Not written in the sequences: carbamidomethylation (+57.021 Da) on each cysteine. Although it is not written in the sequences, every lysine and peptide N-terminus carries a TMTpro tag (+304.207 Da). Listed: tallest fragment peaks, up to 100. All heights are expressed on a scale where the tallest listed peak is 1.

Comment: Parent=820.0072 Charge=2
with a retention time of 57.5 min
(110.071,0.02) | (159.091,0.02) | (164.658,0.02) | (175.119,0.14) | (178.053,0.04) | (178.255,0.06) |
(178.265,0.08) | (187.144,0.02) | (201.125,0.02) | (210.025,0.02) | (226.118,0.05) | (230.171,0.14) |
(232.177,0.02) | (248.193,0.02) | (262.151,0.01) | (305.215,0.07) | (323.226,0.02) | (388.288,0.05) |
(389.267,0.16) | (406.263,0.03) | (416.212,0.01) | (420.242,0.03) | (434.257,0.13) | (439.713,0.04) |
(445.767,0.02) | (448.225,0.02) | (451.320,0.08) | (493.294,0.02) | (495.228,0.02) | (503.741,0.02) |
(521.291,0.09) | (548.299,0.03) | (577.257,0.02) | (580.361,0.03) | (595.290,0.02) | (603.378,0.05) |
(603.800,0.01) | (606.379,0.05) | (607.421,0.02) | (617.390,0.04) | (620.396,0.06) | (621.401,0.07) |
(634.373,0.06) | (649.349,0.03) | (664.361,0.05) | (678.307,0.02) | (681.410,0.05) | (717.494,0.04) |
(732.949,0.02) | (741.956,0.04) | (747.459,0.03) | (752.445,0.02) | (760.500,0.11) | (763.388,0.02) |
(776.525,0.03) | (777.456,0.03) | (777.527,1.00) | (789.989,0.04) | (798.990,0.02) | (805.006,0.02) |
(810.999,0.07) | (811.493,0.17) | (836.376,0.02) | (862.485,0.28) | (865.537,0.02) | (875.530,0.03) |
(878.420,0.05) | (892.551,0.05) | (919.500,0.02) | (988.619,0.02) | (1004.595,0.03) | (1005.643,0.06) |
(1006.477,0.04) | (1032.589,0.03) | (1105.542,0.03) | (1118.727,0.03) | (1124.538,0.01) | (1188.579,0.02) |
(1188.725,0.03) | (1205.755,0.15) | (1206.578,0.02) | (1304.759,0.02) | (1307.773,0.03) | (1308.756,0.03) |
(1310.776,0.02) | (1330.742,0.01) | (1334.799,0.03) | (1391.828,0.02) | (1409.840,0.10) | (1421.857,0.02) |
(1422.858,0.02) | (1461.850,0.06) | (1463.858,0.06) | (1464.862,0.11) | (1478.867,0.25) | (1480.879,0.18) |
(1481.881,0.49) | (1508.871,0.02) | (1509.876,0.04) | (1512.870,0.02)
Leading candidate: ESLIDGIKR
Reliability: 50%
Runners-up: ESILDGLKR, probability 50%
These differ only by I and L, which have the same mass.
Observed mass: 1638.000 Da
Fragment matches (first sequence): 175.119 -> y1; 201.125 -> int SL; 305.215 -> cleaved tag; 389.267 -> y4 2+; 406.263 -> a1; 434.257 -> b1; 493.294 -> a2; 521.291 -> b2; 603.378 -> y8 2+; 606.379 -> a3; 607.421 -> y2; 634.373 -> b3; 732.949 -> b8 2+; 747.459 -> b4; 760.500 -> y4-NH3; 777.527 -> y4; 810.999 -> prec-H2O 2+; 811.493 -> prec-NH3 2+; 862.485 -> b5; 875.530 -> y5-NH3; 892.551 -> y5; 919.500 -> b6; 988.619 -> y6-NH3; 1004.595 -> a7; 1005.643 -> y6; 1032.589 -> b7; 1118.727 -> y7; 1188.725 -> y8-NH3; 1205.755 -> y8

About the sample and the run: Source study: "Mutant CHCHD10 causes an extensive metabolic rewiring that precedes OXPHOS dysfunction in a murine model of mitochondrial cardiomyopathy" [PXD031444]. Sample from Mus musculus. Recorded for this sample: material: heart. The enzyme used for digestion was trypsin. Fragmentation: HCD; instrument: Orbitrap Fusion Lumos.